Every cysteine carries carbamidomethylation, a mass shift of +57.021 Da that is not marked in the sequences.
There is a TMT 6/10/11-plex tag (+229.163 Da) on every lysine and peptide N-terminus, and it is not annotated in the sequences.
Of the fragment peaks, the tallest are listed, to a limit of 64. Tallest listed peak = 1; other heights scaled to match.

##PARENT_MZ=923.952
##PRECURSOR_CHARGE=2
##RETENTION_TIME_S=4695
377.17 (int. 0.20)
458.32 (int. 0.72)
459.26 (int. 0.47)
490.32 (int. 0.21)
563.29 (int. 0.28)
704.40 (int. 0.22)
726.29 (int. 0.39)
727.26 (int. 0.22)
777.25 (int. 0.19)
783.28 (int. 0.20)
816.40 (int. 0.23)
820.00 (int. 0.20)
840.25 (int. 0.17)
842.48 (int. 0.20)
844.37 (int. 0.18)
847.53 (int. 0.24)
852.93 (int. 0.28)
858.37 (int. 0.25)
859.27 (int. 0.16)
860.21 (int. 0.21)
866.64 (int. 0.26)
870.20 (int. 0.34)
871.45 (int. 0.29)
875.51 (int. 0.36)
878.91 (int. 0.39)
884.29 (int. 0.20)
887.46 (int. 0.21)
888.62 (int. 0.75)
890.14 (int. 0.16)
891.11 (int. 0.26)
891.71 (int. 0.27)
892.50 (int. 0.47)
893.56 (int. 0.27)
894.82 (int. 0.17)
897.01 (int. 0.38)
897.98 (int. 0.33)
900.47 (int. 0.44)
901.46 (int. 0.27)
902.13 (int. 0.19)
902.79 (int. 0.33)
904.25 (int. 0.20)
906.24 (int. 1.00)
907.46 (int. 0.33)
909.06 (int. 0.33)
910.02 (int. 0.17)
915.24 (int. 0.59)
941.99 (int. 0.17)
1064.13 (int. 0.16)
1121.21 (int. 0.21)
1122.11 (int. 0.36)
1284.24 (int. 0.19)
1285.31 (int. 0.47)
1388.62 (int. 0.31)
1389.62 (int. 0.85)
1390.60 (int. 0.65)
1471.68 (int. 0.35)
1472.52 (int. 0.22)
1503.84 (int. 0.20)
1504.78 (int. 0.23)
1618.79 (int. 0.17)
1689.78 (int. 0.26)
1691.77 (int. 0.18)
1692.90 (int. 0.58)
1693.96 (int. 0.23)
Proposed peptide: FWYGGCGGNENK
Estimated confidence: 90%
Modifications: only the fixed ones; Elemental formula: C77[13C]8H121N19[15N]2O23S; Calculated mass: 1845.8874 Da; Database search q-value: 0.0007; Protein: Collagen alpha-3(VI) chain (COL6A3, P12111); Position in protein: 3140-3151; Species: Homo sapiens
Fragment annotation: 377.17 = b1 | 490.32 = y2 | 563.29 = b2 | 726.29 = b3 | 727.26 = b3 isotope | 783.28 = b4 | 840.25 = b5 | 847.53 = y6 | 915.24 = precursor-H2O++ | 1471.68 = b11 | 1472.52 = b11 isotope

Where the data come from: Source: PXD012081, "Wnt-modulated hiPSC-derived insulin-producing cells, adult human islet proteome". This sample is of Homo sapiens origin. Experimental condition: run type: fraction series; material: hiPSC-derived pancreatic endocrine cells and adult pancreatic islets (mixed in TMT pool); extract: basic pH reversed-phase peptide fraction. Proteolytic enzyme: trypsin. The instrument in this experiment was Orbitrap Fusion; ions were fragmented by CID. Fragment tolerance: 0.5 m/z.